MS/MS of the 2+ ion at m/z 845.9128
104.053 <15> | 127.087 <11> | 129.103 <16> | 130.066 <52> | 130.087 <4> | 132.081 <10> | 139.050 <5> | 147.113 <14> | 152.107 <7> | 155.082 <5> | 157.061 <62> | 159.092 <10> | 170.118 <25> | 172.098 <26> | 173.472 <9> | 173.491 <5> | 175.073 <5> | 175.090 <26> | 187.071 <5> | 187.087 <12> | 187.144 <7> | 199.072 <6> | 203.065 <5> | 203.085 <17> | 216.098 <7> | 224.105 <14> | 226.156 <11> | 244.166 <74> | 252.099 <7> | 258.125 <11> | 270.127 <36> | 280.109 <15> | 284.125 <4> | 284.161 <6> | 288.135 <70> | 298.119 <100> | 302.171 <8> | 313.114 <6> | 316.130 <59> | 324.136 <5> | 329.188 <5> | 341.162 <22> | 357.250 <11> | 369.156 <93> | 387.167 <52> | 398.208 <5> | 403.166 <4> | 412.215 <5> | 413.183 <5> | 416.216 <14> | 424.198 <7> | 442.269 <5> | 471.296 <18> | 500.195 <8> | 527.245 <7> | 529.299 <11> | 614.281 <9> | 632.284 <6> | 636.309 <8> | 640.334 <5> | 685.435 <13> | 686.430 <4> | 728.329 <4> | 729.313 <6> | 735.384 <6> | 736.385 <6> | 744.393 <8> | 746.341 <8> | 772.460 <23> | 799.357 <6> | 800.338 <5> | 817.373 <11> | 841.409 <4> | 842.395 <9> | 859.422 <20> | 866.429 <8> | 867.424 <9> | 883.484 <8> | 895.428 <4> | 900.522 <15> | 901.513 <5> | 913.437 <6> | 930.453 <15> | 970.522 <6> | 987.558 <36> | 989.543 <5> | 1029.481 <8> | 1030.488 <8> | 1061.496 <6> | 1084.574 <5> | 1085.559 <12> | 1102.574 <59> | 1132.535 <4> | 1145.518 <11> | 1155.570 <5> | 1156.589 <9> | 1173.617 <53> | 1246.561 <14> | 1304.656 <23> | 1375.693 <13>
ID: EWAMADSQSK[hydroxyisobutyryl]NLPK
Estimated probability: 90%
Other possibilities: -
Mods: hydroxyisobutyrylation on K10; Monoisotopic mass: 1689.8032 Da; Mass error: +4.6 ppm; Intensity explained: 60%; Cleavages seen: 12 of 13; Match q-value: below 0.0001; Organism: Mus musculus; Residues whose order the peaks leave open: E1-W2
Peaks accounted for: 147.113 [y1]; 244.166 [y2]; 357.250 [y3]; 471.296 [y4]; 685.435 [y5]; 772.460 [y6]; 900.522 [y7]; 987.558 [y8]; 1102.574 [y9]; 1173.617 [y10]; 1304.656 [y11]; 1375.693 [y12]; 316.130 [b2]; 387.167 [b3]; 129.103 [y1-H2O]; 130.087 [y1-NH3]; 226.156 [y2-H2O]; 883.484 [y7-NH3]; 970.522 [y8-NH3]; 1084.574 [y9-H2O]; 1085.559 [y9-NH3]; 1156.589 [y10-NH3]; 298.119 [b2-H2O]; 369.156 [b3-H2O]; 500.195 [b4-H2O]; 288.135 [a2]; 175.090 [int AM-CO]; 187.071 [int AD]; 203.085 [int AM]; 216.098 [int SQ]; 258.125 [int WA]; 284.161 [int SK[hydroxyisobutyryl]-H2O]; 302.171 [int SK[hydroxyisobutyryl]]; 416.216 [int SK[hydroxyisobutyryl]N]; 442.269 [int K[hydroxyisobutyryl]NL]; 529.299 [int SK[hydroxyisobutyryl]NL]; 104.053 [Imm-M]; 159.092 [Imm-W]

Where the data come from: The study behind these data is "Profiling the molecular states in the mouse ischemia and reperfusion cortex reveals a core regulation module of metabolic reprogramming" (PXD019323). The sample comes from Mus musculus. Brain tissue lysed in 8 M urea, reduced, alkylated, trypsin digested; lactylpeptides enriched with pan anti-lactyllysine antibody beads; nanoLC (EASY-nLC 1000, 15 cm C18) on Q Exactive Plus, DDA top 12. Digestion of the proteins employed trypsin. Fragmentation was carried out by HCD, with Q Exactive Plus as the instrument.